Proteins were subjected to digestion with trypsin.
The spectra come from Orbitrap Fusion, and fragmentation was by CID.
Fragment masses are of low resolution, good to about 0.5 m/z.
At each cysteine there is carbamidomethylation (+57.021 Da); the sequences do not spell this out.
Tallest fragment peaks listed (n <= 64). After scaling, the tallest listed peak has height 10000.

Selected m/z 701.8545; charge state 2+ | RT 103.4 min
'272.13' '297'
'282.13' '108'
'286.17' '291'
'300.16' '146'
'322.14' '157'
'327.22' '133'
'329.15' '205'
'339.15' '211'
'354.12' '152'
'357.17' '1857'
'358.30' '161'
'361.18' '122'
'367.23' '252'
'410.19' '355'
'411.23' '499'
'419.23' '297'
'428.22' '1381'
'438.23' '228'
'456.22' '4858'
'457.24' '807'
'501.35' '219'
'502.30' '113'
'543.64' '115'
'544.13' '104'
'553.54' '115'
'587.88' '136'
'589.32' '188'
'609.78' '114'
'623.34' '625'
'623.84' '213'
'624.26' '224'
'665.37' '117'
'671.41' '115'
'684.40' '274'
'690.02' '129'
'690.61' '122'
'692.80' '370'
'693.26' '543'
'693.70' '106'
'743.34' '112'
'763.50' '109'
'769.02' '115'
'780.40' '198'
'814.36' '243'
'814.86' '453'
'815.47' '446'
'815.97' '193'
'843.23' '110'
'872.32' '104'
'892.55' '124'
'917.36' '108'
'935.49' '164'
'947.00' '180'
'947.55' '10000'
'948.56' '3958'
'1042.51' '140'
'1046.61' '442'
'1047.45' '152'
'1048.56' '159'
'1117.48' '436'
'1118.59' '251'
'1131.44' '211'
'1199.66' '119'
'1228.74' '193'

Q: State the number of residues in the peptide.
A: It contains 12 residues.

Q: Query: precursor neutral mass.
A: Computed: 1401.694 Da. Method: (m/z − 1.00728) × 2.

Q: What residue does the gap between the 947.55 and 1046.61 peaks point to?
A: With a residue mass of 99.07, valine (V) matches the gap of 99.06.

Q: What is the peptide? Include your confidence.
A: GVEAVPNIDFWR - confident, 99%

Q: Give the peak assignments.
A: 947.55 is y7 | 456.22 is b5 | 948.56 is y7 M+1 | 357.17 is b4 | 428.22 is a5 | 457.24 is b5 M+1 | 623.34 is y4 | 1046.61 is y8 | 1117.48 is y9 | 692.80 is p-18(2+) | 286.17 is b3 | 1118.59 is y9 M+1 | 438.23 is b5-18 | 623.84 is y10(2+) | 339.15 is b4-18 | 329.15 is a4 | 358.30 is b4 M+1 | 1047.45 is y8 M+1